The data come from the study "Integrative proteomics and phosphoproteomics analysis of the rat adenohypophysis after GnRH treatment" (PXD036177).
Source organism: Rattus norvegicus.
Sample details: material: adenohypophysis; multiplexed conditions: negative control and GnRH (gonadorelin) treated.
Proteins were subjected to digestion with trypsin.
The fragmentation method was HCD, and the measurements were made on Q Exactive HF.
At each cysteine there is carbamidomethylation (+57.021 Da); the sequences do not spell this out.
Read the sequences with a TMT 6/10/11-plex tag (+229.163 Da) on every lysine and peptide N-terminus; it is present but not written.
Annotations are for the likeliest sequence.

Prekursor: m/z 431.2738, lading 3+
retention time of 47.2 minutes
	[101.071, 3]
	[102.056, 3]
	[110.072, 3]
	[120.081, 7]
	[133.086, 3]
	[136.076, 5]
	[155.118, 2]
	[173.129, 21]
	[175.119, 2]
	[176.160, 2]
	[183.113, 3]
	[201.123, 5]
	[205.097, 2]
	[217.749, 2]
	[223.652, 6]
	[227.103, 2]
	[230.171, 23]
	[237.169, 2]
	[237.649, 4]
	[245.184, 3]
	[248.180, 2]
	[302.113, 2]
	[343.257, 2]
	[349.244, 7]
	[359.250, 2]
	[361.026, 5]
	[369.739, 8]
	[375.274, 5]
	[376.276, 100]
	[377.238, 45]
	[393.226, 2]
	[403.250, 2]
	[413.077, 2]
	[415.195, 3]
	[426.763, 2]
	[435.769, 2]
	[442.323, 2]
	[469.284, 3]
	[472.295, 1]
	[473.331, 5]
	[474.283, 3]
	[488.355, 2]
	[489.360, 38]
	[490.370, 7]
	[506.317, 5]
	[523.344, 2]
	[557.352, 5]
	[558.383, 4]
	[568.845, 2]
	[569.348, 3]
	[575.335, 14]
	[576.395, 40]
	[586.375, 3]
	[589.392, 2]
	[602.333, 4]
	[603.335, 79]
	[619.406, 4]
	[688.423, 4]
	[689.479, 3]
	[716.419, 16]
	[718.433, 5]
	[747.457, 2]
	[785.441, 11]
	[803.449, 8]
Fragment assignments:
376.28	y1 +K
489.36	y2 +L
245.18	y2++
576.40	y3 +S
689.48	y4 +L
377.24	b1 +F
603.34	b3 +PE
716.42	b4 +L
803.45	b5 +S
359.25	y1-NH3
558.38	y3-H2O
785.44	b5-H2O
349.24	a1
575.34	a3
688.42	a4
173.13	LS-CO internal
183.11	LS-H2O internal
201.12	LS internal
227.10	PE internal
102.06	immonium E
120.08	immonium F
230.17	cleaved tag
Leading candidate: FPELSLK, 99%
PTMs: only the fixed ones
Precursor mass error: +3.3 ppm
Backbone bonds with an ion: 5 of 6
Source protein: Deaminated glutathione amidase (Nit1, Q7TQ94)
Taxon: Rattus norvegicus
Precursor neutral mass: 1290.800 Da
Order not shown by the fragments: P2-E3